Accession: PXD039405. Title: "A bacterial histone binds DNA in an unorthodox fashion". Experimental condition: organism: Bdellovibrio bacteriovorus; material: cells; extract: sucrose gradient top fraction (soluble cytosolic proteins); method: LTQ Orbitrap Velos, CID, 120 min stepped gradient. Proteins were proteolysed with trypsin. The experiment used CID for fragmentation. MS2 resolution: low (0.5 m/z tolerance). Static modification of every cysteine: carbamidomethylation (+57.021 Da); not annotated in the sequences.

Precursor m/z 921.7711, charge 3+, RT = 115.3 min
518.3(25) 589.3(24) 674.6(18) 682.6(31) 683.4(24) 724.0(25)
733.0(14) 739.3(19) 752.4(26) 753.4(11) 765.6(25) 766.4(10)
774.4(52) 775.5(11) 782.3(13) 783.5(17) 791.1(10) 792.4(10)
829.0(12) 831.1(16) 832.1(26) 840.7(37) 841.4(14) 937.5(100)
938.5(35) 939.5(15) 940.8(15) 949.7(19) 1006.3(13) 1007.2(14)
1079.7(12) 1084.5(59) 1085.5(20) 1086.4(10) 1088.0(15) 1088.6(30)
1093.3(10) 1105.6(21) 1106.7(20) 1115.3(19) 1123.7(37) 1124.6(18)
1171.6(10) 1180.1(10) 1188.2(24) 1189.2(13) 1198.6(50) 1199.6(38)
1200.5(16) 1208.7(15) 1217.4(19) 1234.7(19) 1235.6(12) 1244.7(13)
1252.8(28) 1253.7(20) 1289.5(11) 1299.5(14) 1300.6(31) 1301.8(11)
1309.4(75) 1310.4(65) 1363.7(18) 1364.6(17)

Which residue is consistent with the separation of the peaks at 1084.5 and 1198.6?
It works out to 114.1, which fits asparagine (N) (residue mass 114.0).

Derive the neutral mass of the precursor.
2762.291 Da, i.e. (m/z − 1.00728) × 3.

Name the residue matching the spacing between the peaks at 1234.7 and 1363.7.
The spacing comes out at 129.0. That corresponds to glutamate (E), residue mass 129.0.

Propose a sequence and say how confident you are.
VACGGVEHVPVEETTNFANYAEELK (0.99)

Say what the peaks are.
518.3	y4
589.3	y5
682.6	b13^2+
724.0	b14-H2O^2+
733.0	b14^2+
752.4	y6
753.4	y6 isotope
765.6	y13^2+
783.5	b15^2+
840.7	b16^2+
937.5	y8
938.5	y8 isotope
949.7	b18^2+
1006.3	b19^2+ or b10
1084.5	y9
1085.5	y9 isotope
1088.0	b20^2+
1105.6	b11
1123.7	b21^2+
1188.2	b22^2+
1198.6	y10
1199.6	y10 isotope
1217.4	y22^2+
1234.7	b12
1235.6	b12 isotope
1252.8	b23^2+
1299.5	y11
1309.4	b24^2+
1363.7	b13
1364.6	b13 isotope

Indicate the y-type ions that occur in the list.
y4, y5, y6, y8, y9, y10, y11, y13 and y22.